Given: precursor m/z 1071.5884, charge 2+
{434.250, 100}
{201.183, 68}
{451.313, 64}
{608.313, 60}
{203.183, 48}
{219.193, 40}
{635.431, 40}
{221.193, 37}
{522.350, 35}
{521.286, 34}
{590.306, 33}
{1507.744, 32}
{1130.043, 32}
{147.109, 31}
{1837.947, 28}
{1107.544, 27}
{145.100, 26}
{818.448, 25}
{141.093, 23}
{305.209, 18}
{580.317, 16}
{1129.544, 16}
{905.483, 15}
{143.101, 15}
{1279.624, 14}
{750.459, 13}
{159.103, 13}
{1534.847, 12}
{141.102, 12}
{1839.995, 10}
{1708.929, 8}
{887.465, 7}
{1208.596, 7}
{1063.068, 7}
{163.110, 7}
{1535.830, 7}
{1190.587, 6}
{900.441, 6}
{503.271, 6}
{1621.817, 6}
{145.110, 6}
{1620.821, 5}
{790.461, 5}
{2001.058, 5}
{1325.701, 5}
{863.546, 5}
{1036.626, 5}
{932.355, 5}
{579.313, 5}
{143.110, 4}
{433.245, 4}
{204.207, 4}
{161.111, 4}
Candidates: {"[iTRAQ8plex]-ESSPLSSDTALDIAK[iTRAQ8plex]": "almost certain"}
PTMs: an iTRAQ 8-plex tag on the N-terminus and an iTRAQ 8-plex tag on K15; Molecular formula: C78[13C]14H156N22[15N]2O33; Monoisotopic mass: 2141.1677 Da; Precursor mass error: -2.5 ppm; Backbone bonds with an ion: 12 of 14; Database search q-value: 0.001; Measured neutral mass: 2141.162 Da; Stretches of unproven order: P4-L5, S7-D8
Marked peaks: 305.209 [cleaved tag], 434.250 [b1], 451.313 [y1], 503.271 [b2-H2O], 521.286 [b2], 522.350 [y2], 580.317 [a3], 590.306 [b3-H2O], 608.313 [b3], 635.431 [y3], 750.459 [y4], 790.461 [a5], 818.448 [b5], 863.546 [y5], 887.465 [b6-H2O], 905.483 [b6], 1063.068 [prec-NH3²⁺], 1107.544 [b8], 1190.587 [b9-H2O], 1208.596 [b9], 1279.624 [b10], 1507.744 [b12], 1534.847 [y12], 1620.821 [b13], 1621.817 [b13 M+1], 1708.929 [y14]

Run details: Sample from Trichinella pseudospiralis. Sample details: material: excretory-secretory products of muscle larvae; time: muscle larva stage; isolates mixed: USA, Australia, Russia (2 channels each). Peptides were generated by digestion with trypsin. MS/MS acquired on Q Exactive.